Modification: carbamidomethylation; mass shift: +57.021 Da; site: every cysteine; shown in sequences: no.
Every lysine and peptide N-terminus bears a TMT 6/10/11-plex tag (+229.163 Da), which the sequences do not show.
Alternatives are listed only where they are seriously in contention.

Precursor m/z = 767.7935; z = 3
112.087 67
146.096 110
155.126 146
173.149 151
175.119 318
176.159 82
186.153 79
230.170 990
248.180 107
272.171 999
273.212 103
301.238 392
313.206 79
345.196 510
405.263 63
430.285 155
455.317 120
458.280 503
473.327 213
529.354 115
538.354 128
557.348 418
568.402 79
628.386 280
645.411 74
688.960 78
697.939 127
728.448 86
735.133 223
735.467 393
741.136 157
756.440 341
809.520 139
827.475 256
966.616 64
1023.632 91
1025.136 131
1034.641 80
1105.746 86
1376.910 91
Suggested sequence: DLVAQAPLKPKT(+79.97)PR (high, 99%)
Mods: phosphorylation on T12; Elemental formula: C93[13C]12H181N23[15N]3O28P; Calculated monoisotopic mass: 2300.3590 Da; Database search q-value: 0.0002; Protein: Metastasis-associated protein MTA2 (MTA2, O94776); Position in protein: 523-536; Taxon: Homo sapiens; Order taken from the database: P7-K9, P10-T12
Peak identities: y1 = 175.12; y2 = 272.17; b1 = 345.20; b2 = 458.28; b3 = 557.35; b4 = 628.39; b5 = 756.44; b6 = 827.48; b9++ = 697.94; y5-H3PO4 = 809.52; y5-H3PO4++ = 405.26; y8-H3PO4 = 1376.91; y8-H3PO4++ = 688.96; b12-H3PO4++ = 966.62; a2 = 430.29; a3 = 529.35; a5 = 728.45; precursor-H3PO4+++ = 735.13; int. KP = 455.32; int. PLK = 568.40; R-NH3 immonium = 112.09; whole tag = 230.17; precursor-H3PO4+++ isotope = 735.47

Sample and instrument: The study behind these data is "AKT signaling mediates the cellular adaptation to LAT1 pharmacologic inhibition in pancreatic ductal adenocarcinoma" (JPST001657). Species: Homo sapiens. The digest was prepared with trypsin. Acquired on Q Exactive.